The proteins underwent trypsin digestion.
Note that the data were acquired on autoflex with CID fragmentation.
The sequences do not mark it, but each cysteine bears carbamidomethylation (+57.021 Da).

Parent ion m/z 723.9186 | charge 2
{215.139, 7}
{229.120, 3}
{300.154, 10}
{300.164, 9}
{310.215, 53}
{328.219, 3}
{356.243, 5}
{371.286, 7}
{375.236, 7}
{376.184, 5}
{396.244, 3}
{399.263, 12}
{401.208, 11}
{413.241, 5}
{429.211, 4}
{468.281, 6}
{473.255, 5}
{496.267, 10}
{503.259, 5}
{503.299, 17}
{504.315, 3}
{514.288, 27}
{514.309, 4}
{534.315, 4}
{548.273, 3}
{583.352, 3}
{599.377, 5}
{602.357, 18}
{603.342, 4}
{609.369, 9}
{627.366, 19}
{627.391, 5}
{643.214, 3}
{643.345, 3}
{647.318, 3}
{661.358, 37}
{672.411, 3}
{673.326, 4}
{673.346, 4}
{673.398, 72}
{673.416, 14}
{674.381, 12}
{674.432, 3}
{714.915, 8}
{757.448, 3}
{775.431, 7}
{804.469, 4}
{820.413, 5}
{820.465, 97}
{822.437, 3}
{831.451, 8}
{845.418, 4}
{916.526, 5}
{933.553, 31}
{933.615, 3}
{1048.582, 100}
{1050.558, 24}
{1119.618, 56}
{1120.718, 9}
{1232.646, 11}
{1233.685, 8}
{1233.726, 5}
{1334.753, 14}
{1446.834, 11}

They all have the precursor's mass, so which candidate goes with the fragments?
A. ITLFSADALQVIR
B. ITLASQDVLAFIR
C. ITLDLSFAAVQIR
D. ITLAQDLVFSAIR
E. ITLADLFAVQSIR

It's E: ITLADLFAVQSIR. The number of matched b and y ions is 3 for A, 5 for B, 4 for C, 5 for D and 13 for E.

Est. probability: 0.99
Annotation: 215.139 = b2, 229.120 = int DL, 300.154 = int LAD, 310.215 = b3-H2O, 328.219 = b3, 375.236 = y3, 399.263 = b4, 413.241 = int LADL, 496.267 = b5-H2O, 503.299 = y4, 514.288 = b5, 599.377 = a6, 602.357 = y5, 609.369 = b6-H2O, 627.366 = b6, 673.398 = y6, 714.915 = p-H2O++, 820.465 = y7, 916.526 = y8-NH3, 933.553 = y8, 1048.582 = y9, 1119.618 = y10, 1446.834 = p